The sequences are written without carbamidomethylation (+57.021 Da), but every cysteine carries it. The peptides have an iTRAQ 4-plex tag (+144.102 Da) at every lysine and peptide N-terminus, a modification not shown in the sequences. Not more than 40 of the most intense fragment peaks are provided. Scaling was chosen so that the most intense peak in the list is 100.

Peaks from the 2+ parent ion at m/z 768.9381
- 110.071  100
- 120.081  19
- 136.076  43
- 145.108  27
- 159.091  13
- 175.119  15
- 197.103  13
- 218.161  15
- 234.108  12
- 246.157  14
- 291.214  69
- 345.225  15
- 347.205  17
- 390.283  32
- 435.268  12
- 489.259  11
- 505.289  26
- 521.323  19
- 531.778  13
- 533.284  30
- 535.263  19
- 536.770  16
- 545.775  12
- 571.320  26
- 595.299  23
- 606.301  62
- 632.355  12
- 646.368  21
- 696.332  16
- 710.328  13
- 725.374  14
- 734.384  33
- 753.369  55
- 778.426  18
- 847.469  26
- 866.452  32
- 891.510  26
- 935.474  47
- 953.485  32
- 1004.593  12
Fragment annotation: 291.214 = y(1)+ +K, 390.283 = y(2)+ +V, 521.323 = y(3)+ +M, 778.426 = y(5)+ +EQ, 891.510 = y(6)+ +L, 1004.593 = y(7)+ +I, 246.157 = b(1)+ +T, 347.205 = b(2)+ +T, 533.284 = b(3)+ +W, 646.368 = b(4)+ +I, 632.355 = y(4)-NH3+, 218.161 = a(1)+, 505.289 = a(3)+, 159.091 = immonium W, 145.108 = intact tag
Proposed sequence: TTWILEQMVK
Est. probability: 99%
Mods: only the fixed ones; Molecular formula: C65[13C]6H117N15[15N]2O18S; Theoretical neutral mass: 1535.8625 Da; Backbone bonds with an ion: 8 of 9; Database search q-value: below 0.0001; Protein match: Dynein, axonemal, heavy chain 10 (Dnah10, D3YYQ8); Protein positions: 2557-2566; Species: Mus musculus; Residues whose order the peaks leave open: E6-Q7

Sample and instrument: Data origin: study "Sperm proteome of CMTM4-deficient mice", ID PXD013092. The sample analysed here came from Mus musculus. Experimental condition: material: sperm; itraq mix: Cmtm4 knockout and wild type. Digestion was done with trypsin. Run on Q Exactive.